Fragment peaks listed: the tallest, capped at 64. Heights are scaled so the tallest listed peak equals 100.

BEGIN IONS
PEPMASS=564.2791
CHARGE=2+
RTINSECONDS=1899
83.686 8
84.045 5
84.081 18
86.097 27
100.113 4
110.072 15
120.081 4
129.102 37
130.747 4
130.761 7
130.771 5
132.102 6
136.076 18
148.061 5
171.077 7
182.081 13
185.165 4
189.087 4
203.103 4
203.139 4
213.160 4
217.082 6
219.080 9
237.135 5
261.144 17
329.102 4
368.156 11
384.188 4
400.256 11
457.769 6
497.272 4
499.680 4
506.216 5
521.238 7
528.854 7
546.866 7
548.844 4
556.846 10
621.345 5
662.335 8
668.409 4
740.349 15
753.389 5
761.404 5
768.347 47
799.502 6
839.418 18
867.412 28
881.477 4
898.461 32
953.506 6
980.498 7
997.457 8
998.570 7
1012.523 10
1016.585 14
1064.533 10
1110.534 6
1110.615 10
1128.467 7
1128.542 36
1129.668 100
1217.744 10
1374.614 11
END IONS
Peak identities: 148.061 -> y1 +E | 261.144 -> y2 +I | 497.272 -> y4 +HV | 753.389 -> y6 +QQ | 881.477 -> y7 +K | 1012.523 -> y8 +M | 768.347 -> b6 | 867.412 -> b7 +V | 980.498 -> b8 +I | 219.080 -> a2 | 740.349 -> a6 | 839.418 -> a7 | 84.045 -> Imm-E-H2O | 84.081 -> Imm-K-NH3 | 86.097 -> Imm-L/I | 110.072 -> Imm-H
Top candidate: DMKQQHVIE
Confidence: 99%
Close rivals: none found
Mods: none; Theoretical neutral mass: 1126.5441 Da; Mass error: -0.4 ppm; Bonds covered: 7 of 8; From protein: T-complex protein 1 subunit epsilon (CCT5, P48643); Protein positions: 500-508; Organism: Homo sapiens; Measured neutral mass: 1126.544 Da; Stretches of unproven order: none

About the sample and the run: The material is from Homo sapiens. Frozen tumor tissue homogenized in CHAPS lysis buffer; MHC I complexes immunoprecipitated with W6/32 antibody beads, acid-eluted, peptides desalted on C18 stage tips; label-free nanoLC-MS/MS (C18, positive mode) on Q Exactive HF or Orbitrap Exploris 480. Recorded for this sample: material: lung tumor tissue; clinical group: non-small cell lung carcinoma; extract: MHC class I immunoprecipitation (W6/32), eluted peptides. No protease was added before measurement.